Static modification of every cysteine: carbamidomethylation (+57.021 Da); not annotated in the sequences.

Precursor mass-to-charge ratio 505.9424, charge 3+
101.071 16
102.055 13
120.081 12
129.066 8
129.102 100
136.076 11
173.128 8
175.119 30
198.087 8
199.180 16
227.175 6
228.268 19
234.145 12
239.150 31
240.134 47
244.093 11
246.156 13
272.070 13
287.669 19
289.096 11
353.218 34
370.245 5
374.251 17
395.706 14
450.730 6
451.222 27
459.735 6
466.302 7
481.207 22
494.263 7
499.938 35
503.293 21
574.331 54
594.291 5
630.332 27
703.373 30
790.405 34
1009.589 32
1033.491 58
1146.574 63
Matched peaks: {"175.12": "y1 +R", "246.16": "y2 +A", "374.25": "y3 +K", "503.29": "y4 +E", "574.33": "y5 +A", "287.67": "y5(2+)", "703.37": "y6 +E", "790.41": "y7 +S", "395.71": "y7(2+)", "459.74": "y8(2+) +Q", "1033.49": "y9 +D", "1146.57": "y10 +L", "630.33": "y11(2+) +I", "370.25": "b3 +QKI", "450.73": "y8-H2O(2+)", "451.22": "y8-NH3(2+)", "239.15": "b2-H2O", "240.13": "b2-NH3", "120.08": "b2-H2O(2+)", "353.22": "b3-NH3", "466.30": "b4-NH3", "101.07": "a1", "499.94": "parent-H2O(3+)", "199.18": "IL-CO internal", "227.18": "IL internal", "244.09": "DQ internal", "102.06": "imm(E)"}
Leading candidate: QKILDQSEAEKAR (very high)
Mods: none; Chemical formula: C63H110N20O23; Precursor mass error: +0.1 ppm; Backbone bonds with an ion: 11 of 12; Organism: Mus musculus; Observed mass: 1514.805 Da

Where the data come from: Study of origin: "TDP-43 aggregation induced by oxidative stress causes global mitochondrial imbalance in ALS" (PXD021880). Sampled organism(s): Mus musculus. Proteolysis was carried out with trypsin. Spectrometer: Q Exactive HF. The software merged each recognised isotope cluster into one peak at charge 1.